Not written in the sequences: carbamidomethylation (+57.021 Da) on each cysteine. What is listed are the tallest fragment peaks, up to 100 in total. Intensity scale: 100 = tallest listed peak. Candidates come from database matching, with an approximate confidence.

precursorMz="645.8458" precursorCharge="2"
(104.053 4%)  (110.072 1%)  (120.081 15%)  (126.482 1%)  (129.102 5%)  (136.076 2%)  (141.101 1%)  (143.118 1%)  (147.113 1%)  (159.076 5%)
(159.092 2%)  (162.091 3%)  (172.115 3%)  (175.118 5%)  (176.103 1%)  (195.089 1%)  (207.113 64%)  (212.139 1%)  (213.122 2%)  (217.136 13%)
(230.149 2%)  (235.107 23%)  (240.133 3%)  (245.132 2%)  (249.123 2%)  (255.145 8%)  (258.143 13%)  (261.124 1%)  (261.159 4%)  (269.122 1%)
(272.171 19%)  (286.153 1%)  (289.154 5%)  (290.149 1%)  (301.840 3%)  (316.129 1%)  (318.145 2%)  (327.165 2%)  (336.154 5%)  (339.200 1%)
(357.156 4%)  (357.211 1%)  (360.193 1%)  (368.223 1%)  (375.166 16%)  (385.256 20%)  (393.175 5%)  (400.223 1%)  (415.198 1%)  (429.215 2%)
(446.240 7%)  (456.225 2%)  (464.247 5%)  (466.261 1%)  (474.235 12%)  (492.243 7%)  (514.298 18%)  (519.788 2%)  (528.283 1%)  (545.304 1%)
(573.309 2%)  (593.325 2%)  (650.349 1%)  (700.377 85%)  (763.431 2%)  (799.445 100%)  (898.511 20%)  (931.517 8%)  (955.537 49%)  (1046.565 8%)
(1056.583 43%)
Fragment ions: 175.118: y1, 272.171: y2, 385.256: y3, 514.298: y4, 700.377: y5, 799.445: y6, 400.223: y6++, 898.511: y7, 955.537: y8, 1056.583: y9, 235.107: b2, 336.154: b3, 393.175: b4, 492.243: b5, 255.145: y2-NH3, 519.788: y9-H2O++, 593.325: y10-H2O++, 318.145: b3-H2O, 375.166: b4-H2O, 474.235: b5-H2O, 207.113: a2, 464.247: a5, 159.076: internal-TG, 240.133: internal-TGV-H2O, 249.123: internal-FT, 258.143: internal-TGV, 286.153: internal-VW, 316.129: internal-WE, 357.211: internal-TGVV, 415.198: internal-VWE, 429.215: internal-WEL, 528.283: internal-VWEL, 120.081: immonium F, 159.092: immonium W
Hits:
1) SFTGVVWELPR (0.99)
Modified residues: none | Calculated mass: 1289.6768 Da | Matched intensity: 84% | Source protein: INO80 complex subunit 4 (SMACR_08384, A0A8S8ZSY5) | Order not fixed by the main ion series: S1-F2

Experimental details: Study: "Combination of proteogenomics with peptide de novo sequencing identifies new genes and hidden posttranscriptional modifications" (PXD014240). Taxon: Sordaria macrospora. Experimental condition: strain: R19027 (wild type); genotype: wild type; genome: PRJNA391581; material: mycelium; time: 7 days; medium: BMM liquid medium; method: trypsin digestion, pH 8. Cleaved with trypsin.